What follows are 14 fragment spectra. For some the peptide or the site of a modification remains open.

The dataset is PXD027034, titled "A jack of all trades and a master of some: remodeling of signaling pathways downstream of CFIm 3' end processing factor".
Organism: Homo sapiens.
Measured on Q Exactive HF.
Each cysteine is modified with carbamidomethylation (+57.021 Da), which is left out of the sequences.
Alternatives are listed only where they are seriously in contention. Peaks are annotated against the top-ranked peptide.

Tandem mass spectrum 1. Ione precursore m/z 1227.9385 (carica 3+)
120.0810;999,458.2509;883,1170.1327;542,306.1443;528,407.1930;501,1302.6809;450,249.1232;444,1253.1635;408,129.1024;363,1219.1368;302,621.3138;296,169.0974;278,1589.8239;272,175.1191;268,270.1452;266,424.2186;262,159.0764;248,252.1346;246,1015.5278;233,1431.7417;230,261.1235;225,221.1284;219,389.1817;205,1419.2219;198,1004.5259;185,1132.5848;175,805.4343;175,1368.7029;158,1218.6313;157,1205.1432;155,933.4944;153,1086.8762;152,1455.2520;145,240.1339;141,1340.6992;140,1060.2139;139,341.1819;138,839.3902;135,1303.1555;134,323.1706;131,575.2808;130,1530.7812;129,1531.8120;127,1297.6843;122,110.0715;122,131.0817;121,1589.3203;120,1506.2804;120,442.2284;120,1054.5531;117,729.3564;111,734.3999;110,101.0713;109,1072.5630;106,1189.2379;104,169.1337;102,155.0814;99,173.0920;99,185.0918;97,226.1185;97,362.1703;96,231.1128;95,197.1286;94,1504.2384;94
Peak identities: y1 = 175.1191; y3 = 458.2509; y4 = 621.3138; y5 = 734.3999; y6 = 805.4343; y7 = 933.4944; y8 = 1004.5259; y9 = 1132.5848; y11 = 1302.6809; y12 = 1431.7417; y18(2+) = 1015.5278; y21(2+) = 1170.1327; b2 = 159.0764; b3 = 306.1443; b4 = 407.1930; b6 = 575.2808; y23-H3PO4(2+) = 1253.1635; y26-H3PO4(2+) = 1368.7029; y27-H3PO4(2+) = 1419.2219; y31-H3PO4(2+) = 1589.3203; b4-H2O = 389.1817; b8-H2O = 729.3564; a2 = 131.0817; int AT-H2O = 155.0814; int PA = 169.0974; int PV-CO = 169.1337; int AT = 173.0920; int SP = 185.0918; int PV = 197.1286; int FT-CO = 221.1284; int FT-H2O = 231.1128; int FT = 249.1232; int TPA-H2O = 252.1346; int YP = 261.1235; int TPA = 270.1452; int PATA = 341.1819; int PATAT = 442.2284; imm Q = 101.0713; imm F = 120.0810; y31-H3PO4(2+) 13C = 1589.8239
Putative peptide: SAFTPATATGSSPS[+79.9663]PVLGQGEKVEGLQAQALYPWR - 0.85; else SAFTPATATGSS[+79.9663]PSPVLGQGEKVEGLQAQALYPWR - 0.10
The site of the modification is ambiguous.
PTMs: phosphorylation on S14
Monoisotopic mass: 3680.7876 Da
Matched intensity: 74%
Backbone bonds with an ion: 16 of 34
Protein's organism: Homo sapiens
Neutral mass: 3680.794 Da
Order taken from the database: S1-A2, P5-A6, T7-S14, P15-L17, G18-V23, G25-L26, P33-W34

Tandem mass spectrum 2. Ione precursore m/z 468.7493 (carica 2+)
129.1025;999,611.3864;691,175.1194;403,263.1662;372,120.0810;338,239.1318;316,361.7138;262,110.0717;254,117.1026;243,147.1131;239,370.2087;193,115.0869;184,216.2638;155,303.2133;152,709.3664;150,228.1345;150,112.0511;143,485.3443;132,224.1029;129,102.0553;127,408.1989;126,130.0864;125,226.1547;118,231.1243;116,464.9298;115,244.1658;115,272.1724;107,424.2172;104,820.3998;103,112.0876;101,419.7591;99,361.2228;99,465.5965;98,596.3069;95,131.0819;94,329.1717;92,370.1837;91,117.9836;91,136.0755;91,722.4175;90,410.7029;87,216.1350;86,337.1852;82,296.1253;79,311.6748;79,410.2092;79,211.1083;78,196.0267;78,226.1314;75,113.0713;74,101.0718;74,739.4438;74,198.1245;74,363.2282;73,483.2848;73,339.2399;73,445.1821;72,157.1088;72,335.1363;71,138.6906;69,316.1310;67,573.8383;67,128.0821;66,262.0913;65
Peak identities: y1 = 147.1131; y4 = 485.3443; y6 = 709.3664; b2 = 228.1345; y1-H2O = 129.1025; y1-NH3 = 130.0864; y6-H3PO4 = 611.3864; y7-H3PO4 = 739.4438; y7-NH3 = 820.3998; y7-H2O(2+) = 410.2092; y7-NH3(2+) = 410.7029; b2-NH3 = 211.1083; parent-H3PO4(2+) = 419.7591; int PLK = 339.2399; imm Q = 101.0718
Putative peptide: VQGS[+79.9663]PLKK - 0.99
PTMs: phosphorylation on S4
Monoisotopic mass: 935.4841 Da
Matched intensity: 33%
Backbone bonds with an ion: 3 of 7
Protein's organism: Homo sapiens
Neutral mass: 935.484 Da
Order taken from the database: V1-Q2, G3-S4, P5-K7

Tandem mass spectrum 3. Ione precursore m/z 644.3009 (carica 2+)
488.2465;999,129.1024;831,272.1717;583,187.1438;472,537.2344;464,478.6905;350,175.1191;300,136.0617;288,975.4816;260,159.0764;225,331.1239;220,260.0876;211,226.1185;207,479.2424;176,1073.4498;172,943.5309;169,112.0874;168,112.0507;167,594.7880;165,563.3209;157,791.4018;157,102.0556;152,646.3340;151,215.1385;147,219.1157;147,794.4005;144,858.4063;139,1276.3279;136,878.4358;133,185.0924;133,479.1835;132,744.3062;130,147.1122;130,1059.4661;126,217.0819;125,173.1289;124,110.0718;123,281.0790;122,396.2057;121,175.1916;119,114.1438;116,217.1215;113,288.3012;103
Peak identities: -
Putative peptide: no peptide assigned
Neutral mass: 1286.587 Da

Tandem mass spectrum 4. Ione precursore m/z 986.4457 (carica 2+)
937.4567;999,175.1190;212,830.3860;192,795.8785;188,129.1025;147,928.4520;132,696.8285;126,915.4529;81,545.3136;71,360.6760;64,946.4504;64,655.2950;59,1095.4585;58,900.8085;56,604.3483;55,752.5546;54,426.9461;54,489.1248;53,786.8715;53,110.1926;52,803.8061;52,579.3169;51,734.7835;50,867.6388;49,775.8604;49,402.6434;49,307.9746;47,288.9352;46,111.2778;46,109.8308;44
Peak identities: -
Putative peptide: no reliable match
Neutral mass: 1970.877 Da

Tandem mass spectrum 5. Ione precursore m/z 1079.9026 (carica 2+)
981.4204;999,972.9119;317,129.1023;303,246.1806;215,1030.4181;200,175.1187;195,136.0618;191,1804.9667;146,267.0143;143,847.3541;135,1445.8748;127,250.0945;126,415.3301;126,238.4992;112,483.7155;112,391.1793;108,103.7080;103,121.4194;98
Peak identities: -
Putative peptide: unidentified
Neutral mass: 2157.791 Da

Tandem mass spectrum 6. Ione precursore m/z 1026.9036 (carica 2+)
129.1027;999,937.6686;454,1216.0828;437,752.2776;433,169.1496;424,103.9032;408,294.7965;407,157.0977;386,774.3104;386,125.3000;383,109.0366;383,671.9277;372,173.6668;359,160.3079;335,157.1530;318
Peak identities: -
Putative peptide: no peptide assigned
Neutral mass: 2051.793 Da

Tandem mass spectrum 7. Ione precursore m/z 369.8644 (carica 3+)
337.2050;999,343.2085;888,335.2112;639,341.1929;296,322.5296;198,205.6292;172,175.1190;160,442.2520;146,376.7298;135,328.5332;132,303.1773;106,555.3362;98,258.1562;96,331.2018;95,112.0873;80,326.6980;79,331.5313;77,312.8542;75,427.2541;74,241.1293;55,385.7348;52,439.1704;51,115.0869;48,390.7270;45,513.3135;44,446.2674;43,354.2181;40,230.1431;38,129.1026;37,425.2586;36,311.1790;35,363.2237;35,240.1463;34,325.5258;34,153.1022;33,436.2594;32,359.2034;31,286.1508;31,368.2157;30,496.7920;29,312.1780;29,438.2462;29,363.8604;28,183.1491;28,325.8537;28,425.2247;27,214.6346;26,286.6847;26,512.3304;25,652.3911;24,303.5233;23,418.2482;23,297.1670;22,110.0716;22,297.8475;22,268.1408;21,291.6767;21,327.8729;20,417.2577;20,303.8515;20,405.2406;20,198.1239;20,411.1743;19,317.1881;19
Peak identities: y1 = 175.1190; y2 = 303.1773; y3(2+) = 230.1431; y4(2+) = 286.6847; y5(2+) = 335.2112; b2 = 258.1562; b3 = 439.1704; y2-NH3 = 286.1508; y3-NH3 = 442.2520; y4-NH3 = 555.3362; y5-NH3 = 652.3911; y5-NH3(2+) = 326.6980; y6-H3PO4(2+) = 376.7298; b2-H2O = 240.1463; b2-NH3 = 241.1293; b3-H3PO4 = 341.1929; b4-H3PO4 = 438.2462; b6-H3PO4(2+) = 354.2181; b7-H3PO4(2+) = 418.2482; a3 = 411.1743; parent-H3PO4(3+) = 337.2050; parent-H2O(3+) = 363.8604; imm R-NH3 = 112.0873
Putative peptide: TRT[+79.9663]PLRQR - 0.99
PTMs: phosphorylation on T3
Monoisotopic mass: 1106.5710 Da
Matched intensity: 55%
Backbone bonds with an ion: 6 of 7
Protein's organism: Homo sapiens
Neutral mass: 1106.571 Da
Order taken from the database: T1-R2

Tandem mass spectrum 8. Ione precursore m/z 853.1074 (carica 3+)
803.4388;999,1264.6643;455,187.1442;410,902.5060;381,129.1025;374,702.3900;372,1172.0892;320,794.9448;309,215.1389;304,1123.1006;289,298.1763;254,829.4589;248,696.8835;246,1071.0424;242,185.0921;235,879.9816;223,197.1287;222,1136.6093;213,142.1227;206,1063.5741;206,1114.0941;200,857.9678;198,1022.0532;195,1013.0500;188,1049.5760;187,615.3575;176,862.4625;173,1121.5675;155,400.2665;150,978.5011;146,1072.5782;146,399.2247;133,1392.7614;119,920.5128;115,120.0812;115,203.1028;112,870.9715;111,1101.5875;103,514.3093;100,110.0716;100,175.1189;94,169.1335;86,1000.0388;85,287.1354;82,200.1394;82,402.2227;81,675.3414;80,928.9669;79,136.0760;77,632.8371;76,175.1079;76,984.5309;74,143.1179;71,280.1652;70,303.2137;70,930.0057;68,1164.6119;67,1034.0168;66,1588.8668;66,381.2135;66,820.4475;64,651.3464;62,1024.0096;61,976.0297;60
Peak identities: y2 = 303.2137; y3 = 400.2665; y4 = 514.3093; y5 = 615.3575; y6 = 702.3900; y7 = 803.4388; y7(2+) = 402.2227; y8 = 902.5060; y9 = 1049.5760; y10 = 1136.6093; y12 = 1264.6643; y12(2+) = 632.8371; y13 = 1392.7614; y13(2+) = 696.8835; y15(2+) = 794.9448; y17(2+) = 928.9669; y18(2+) = 978.5011; y20(2+) = 1071.0424; y21(2+) = 1121.5675; y22(2+) = 1172.0892; b2 = 215.1389; y1-H2O = 129.1025; y16-H3PO4(2+) = 829.4589; y17-H3PO4(2+) = 879.9816; y19-NH3(2+) = 1034.0168; y20-H3PO4(2+) = 1022.0532; y21-H3PO4(2+) = 1072.5782; y22-H3PO4(2+) = 1123.1006; b2-H2O = 197.1287; b3-H2O = 298.1763; b4-H2O = 399.2247; a2 = 187.1442; parent-H3PO4(3+) = 820.4475; int TT-CO = 175.1079; int TT-H2O = 185.0921; int TT = 203.1028; int TGQ = 287.1354; imm F = 120.0812
Putative peptide: LTTTGQVTS[+79.9663]PVKGASFVTSTNPRK - 0.98
PTMs: phosphorylation on S9
Monoisotopic mass: 2556.2949 Da
Matched intensity: 75%
Backbone bonds with an ion: 17 of 23
Protein's organism: Homo sapiens
Neutral mass: 2556.300 Da
Order taken from the database: L1-T2, G5-Q6, T8-S9, P10-V11, G13-A14, R23-K24

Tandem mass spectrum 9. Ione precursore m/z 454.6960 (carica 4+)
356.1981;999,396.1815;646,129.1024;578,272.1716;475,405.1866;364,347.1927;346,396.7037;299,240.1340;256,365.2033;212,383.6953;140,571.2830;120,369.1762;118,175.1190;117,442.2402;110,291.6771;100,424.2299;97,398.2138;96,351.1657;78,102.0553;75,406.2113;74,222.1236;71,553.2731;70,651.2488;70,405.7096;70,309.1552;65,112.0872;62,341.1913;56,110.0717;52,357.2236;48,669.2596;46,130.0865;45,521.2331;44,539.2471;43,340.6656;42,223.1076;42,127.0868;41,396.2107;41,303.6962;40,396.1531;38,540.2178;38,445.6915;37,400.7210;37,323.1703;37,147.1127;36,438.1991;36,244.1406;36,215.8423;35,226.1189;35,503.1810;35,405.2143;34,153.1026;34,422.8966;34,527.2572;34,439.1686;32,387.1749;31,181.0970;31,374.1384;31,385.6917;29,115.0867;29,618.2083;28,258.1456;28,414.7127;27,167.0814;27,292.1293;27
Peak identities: -
Putative peptide: unidentified
Neutral mass: 1814.755 Da

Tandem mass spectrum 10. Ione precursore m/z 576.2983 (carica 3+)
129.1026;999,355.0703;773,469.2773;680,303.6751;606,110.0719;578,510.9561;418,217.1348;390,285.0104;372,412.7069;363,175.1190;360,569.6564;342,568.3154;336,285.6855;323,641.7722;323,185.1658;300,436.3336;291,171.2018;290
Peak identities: -
Putative peptide: unassigned
Neutral mass: 1725.873 Da

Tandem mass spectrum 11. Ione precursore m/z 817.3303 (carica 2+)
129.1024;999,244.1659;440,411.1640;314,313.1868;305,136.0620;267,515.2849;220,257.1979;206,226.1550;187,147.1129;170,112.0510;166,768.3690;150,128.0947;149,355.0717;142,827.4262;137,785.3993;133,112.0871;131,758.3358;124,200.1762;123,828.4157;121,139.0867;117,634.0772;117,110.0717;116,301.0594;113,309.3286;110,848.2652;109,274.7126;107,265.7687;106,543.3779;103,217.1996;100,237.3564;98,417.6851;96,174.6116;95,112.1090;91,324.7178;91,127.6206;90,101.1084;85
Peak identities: -
Putative peptide: unknown
Neutral mass: 1632.646 Da

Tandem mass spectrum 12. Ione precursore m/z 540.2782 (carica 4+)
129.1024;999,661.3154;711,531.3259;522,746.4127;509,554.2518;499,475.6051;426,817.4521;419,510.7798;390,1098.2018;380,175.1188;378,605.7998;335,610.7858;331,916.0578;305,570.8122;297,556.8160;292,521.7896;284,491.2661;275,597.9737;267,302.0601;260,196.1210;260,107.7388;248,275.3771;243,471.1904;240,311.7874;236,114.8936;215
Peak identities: -
Putative peptide: no peptide assigned
Neutral mass: 2157.084 Da

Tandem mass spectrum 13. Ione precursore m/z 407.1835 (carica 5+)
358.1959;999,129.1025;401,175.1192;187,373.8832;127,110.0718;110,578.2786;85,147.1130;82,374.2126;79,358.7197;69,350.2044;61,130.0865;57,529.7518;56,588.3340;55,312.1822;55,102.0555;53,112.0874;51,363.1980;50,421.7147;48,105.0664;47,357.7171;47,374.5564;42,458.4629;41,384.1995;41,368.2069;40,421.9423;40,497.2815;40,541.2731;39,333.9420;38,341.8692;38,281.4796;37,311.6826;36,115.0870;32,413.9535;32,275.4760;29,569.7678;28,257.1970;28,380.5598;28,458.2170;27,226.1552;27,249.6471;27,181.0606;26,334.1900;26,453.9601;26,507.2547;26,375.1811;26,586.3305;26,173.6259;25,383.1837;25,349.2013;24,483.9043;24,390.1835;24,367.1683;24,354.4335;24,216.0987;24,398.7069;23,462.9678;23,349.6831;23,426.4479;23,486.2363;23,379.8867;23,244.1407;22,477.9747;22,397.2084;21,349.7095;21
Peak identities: -
Putative peptide: no reliable match
Neutral mass: 2030.881 Da

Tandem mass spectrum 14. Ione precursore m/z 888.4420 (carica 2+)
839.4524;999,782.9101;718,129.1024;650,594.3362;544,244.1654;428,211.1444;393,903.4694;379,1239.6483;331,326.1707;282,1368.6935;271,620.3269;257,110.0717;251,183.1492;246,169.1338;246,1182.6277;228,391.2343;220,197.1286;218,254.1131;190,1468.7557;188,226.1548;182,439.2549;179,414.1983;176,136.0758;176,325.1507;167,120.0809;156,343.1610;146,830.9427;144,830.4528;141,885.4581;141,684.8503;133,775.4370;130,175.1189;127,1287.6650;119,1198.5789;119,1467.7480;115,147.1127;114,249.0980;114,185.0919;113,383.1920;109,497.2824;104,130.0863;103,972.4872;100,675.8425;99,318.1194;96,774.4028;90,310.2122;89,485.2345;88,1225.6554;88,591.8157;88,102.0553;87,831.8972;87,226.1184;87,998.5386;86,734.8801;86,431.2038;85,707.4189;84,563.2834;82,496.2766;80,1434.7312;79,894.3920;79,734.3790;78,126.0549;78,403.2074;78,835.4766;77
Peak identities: y1 = 147.1127; y2 = 244.1654; y3 = 391.2343; y5 = 563.2834; y8 = 903.4694; y15(2+) = 831.8972; b2 = 211.1444; b3 = 310.2122; b4 = 439.2549; b5 = 496.2766; y1-H2O = 129.1024; y1-NH3 = 130.0863; y2-H2O = 226.1548; y8-H2O = 885.4581; y9-H3PO4 = 972.4872; y11-H3PO4 = 1182.6277; y11-H3PO4(2+) = 591.8157; y12-H3PO4 = 1239.6483; y12-H3PO4(2+) = 620.3269; y13-H3PO4 = 1368.6935; y13-H3PO4(2+) = 684.8503; y14-H3PO4 = 1467.7480; y14-H3PO4(2+) = 734.3790; y15-H3PO4(2+) = 782.9101; b8-H3PO4 = 775.4370; b13-H3PO4 = 1287.6650; b14-H3PO4 = 1434.7312; a2 = 183.1492; parent-H3PO4(2+) = 839.4524; int PV-CO = 169.1338; int PS = 185.0919; int PV = 197.1286; int PVE = 326.1707; int PVEG = 383.1920; imm E = 102.0553; imm F = 120.0809; y14-H3PO4(2+) 13C = 734.8801; y14-H3PO4 13C = 1468.7557
Putative peptide: IPVEGPLS[+79.9663]PSRGDFPK - 0.99
PTMs: phosphorylation on S8
Monoisotopic mass: 1774.8655 Da
Matched intensity: 71%
Backbone bonds with an ion: 10 of 15
Protein's organism: Homo sapiens
Neutral mass: 1774.869 Da
Order taken from the database: P6-S8, P9-R11, G12-D13